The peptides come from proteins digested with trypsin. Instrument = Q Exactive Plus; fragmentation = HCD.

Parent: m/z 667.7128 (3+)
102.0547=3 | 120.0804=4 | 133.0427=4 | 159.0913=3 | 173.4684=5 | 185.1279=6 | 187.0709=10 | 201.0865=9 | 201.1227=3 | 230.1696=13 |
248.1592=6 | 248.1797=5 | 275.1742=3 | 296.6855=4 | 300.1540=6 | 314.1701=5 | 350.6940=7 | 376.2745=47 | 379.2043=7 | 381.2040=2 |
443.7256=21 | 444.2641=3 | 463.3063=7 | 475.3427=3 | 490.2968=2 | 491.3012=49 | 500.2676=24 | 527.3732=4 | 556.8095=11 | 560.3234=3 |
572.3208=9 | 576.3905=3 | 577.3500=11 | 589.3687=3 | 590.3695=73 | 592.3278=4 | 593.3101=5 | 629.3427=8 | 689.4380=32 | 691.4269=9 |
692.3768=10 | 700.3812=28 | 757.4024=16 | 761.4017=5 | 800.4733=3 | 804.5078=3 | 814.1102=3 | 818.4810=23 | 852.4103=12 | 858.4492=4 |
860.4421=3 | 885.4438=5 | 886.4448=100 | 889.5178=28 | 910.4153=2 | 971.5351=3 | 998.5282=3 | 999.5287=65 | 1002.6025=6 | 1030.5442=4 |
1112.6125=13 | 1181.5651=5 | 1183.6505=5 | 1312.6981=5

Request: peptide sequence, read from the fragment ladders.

Neutral precursor mass: 2000.117 Da, from m/z 667.7128 at charge 3+.

y ladder, starting at 19.018 for water plus a proton, read from the C-terminus:
y1 376.2745: +357.2567 = K(+229.16)
y2 491.3012: +115.0267 = D
y3 590.3695: +99.0683 = V
y4 689.4380: +99.0685 = V
y5 818.4810: +129.0430 = E
y6 889.5178: +71.0368 = A
y7 1002.6025: +113.0847 = L/I
From the last y ion up to MH+: 998.52 = unidentified residues

b ladder as read from the N-terminus, with a proton (1.007) as the base:
b2 444.2641: +443.2568 = possibly D + V, after taking off the terminal +229.16
b3 572.3208: +128.0567 = Q
b4 629.3427: +57.0219 = G
b5 700.3812: +71.0385 = A
b6 757.4024: +57.0212 = G
b7 886.4448: +129.0424 = E
b8 999.5287: +113.0839 = L/I
b9 1112.6125: +113.0838 = L/I
b10 1183.6505: +71.0380 = A
b11 1312.6981: +129.0476 = E

So far the sequence reads [443.2568 Da]QGAGELLAEVVDK[TMT6plex], with masses in place of the unread parts. Leu and Ile weigh the same, so both are written L.

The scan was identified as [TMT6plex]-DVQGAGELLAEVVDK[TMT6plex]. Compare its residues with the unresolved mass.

443.2568 Da is [TMT6plex]-DV, whose residues add up to 443.258.
Whole peptide: calculated 2000.120 Da, measured 2000.117.

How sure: near certain, 99%
Assigned peaks: 102.0547 = immonium E | 185.1279 = internal LA | 187.0709 = internal GE | 201.0865 = internal AE | 230.1696 = cleaved tag | 300.1540 = internal GEL | 314.1701 = internal LAE | 376.2745 = y1 | 444.2641 = b2 | 491.3012 = y2 | 572.3208 = b3 | 590.3695 = y3 | 629.3427 = b4 | 689.4380 = y4 | 700.3812 = b5 | 757.4024 = b6 | 800.4733 = y5-H2O | 818.4810 = y5 | 858.4492 = a7 | 886.4448 = b7 | 889.5178 = y6 | 971.5351 = a8 | 999.5287 = b8 | 1002.6025 = y7 | 1112.6125 = b9 | 1183.6505 = b10 | 1312.6981 = b11